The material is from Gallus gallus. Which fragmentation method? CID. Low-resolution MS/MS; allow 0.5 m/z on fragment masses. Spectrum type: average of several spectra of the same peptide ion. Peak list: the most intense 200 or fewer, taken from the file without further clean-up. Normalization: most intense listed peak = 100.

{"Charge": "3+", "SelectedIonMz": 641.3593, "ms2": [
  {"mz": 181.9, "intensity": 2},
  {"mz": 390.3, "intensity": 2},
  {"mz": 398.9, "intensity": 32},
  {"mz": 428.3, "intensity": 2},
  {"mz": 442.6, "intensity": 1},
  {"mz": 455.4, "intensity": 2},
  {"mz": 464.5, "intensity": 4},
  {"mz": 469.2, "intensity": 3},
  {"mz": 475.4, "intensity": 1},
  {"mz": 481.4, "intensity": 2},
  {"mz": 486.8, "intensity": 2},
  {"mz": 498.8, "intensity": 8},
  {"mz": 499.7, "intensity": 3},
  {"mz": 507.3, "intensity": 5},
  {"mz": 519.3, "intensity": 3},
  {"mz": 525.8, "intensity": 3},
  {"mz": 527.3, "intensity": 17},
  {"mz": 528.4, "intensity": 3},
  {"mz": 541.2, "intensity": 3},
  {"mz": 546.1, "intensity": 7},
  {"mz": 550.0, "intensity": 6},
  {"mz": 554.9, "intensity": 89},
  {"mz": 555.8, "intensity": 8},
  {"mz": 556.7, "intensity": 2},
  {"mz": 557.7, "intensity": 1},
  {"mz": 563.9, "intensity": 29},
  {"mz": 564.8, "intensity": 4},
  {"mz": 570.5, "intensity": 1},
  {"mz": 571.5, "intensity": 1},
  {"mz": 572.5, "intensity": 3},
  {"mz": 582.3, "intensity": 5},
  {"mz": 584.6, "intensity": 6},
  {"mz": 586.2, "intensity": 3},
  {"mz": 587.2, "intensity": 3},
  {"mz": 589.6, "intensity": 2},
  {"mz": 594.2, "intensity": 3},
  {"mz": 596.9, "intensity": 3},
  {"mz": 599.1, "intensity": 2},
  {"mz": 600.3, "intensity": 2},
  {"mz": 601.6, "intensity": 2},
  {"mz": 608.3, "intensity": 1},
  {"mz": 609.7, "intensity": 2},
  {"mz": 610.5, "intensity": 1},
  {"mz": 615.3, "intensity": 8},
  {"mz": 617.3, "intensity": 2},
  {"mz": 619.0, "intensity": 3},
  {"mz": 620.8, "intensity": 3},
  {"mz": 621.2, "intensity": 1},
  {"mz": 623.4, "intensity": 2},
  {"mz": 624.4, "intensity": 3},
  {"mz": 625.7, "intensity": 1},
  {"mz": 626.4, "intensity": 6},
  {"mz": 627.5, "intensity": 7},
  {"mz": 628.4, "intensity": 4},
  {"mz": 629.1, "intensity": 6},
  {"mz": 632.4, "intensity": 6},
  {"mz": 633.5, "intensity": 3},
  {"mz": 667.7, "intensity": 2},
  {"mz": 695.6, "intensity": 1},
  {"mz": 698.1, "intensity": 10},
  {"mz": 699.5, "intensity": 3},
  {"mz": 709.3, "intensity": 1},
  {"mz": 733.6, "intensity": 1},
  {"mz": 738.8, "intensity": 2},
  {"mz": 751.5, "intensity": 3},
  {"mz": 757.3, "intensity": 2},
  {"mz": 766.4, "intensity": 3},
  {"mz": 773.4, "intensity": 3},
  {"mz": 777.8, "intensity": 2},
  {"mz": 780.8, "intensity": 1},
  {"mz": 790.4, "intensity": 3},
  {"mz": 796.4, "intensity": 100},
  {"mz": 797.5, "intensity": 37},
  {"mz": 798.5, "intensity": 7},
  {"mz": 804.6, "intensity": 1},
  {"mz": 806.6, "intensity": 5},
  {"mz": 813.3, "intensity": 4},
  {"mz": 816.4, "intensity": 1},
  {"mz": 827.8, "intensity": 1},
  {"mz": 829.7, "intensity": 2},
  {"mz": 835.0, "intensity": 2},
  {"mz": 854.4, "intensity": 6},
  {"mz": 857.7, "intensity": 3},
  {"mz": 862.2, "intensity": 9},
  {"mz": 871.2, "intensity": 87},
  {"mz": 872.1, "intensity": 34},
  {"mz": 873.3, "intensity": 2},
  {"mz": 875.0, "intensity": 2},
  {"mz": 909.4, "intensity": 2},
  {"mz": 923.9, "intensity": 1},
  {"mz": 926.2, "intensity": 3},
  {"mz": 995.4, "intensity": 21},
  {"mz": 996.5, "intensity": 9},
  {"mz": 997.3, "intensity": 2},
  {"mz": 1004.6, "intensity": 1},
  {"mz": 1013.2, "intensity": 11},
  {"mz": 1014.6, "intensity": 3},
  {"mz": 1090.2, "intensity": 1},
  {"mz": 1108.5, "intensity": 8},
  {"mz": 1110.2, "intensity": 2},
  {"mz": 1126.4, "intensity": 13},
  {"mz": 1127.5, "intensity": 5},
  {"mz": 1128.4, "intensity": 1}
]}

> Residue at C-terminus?
Tyrosine (Y)

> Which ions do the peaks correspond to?
y4 = 586.2 | y6 +PI = 796.4 | y6²⁺ = 398.9 | y8²⁺ +SI = 498.8 | y12²⁺ = 698.1 | y14²⁺ +AL = 790.4 | y15²⁺ +Q = 854.4 | b5 = 527.3 | b10²⁺ = 507.3 | b11²⁺ +I = 563.9 | b15²⁺ = 806.6 | b16²⁺ +E = 871.2 | b11-H2O²⁺ = 554.9 | b16-H2O²⁺ = 862.2 | b5 isotope = 528.4 | y6 isotope = 797.5

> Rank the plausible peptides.
LTQALTGQLSIPIKFEY, probability 99%

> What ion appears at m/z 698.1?
The ion y12²⁺ accounts for m/z 698.1: the last 12 residues (TGQLSIPIKFEY), charge 2+.

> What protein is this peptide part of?
Vitellogenin-1 (VTG1, P87498), residues 95 to 111.

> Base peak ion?
That's y6 at m/z 796.4, in other words the last 6 residues (PIKFEY), charge 1+.

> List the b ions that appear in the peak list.
b5, b10, b11, b15 and b16.